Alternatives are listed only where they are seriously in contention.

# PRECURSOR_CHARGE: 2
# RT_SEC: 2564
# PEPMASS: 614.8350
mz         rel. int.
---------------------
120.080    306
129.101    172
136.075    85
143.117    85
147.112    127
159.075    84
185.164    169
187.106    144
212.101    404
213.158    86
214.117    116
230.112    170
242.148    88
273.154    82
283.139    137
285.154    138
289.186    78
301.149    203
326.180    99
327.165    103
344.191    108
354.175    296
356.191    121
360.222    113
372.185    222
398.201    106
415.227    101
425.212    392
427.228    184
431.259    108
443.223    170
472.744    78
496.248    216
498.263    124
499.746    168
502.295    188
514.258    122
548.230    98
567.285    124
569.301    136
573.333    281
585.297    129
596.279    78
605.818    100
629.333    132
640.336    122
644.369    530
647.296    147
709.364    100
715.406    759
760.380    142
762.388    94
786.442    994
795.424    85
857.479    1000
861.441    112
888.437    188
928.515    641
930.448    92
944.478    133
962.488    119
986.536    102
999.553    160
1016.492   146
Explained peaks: {"y1 +K": 147.112, "y5": 573.333, "y6 +A": 644.369, "y7 +A": 715.406, "y8 +A": 786.442, "b4": 443.223, "b5 +A": 514.258, "b6 +A": 585.297, "b4-H2O": 425.212, "b5-H2O": 496.248, "b6-H2O": 567.285, "a1": 129.101, "a4": 415.227, "internal AAA": 214.117, "internal QNAI": 427.228}
Putative IDs:
1. [Carbamidomethyl]-VATNAAAQNAIK (40%)
2. something unlisted (60%)
Neutral mass: 1227.655 Da

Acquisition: The sample was taken from Homo sapiens. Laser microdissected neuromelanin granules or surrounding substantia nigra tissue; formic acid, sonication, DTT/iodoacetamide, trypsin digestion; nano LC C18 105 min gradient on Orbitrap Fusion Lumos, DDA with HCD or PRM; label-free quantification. Protease: trypsin. Precursors were fragmented using HCD; instrument: Orbitrap Fusion Lumos.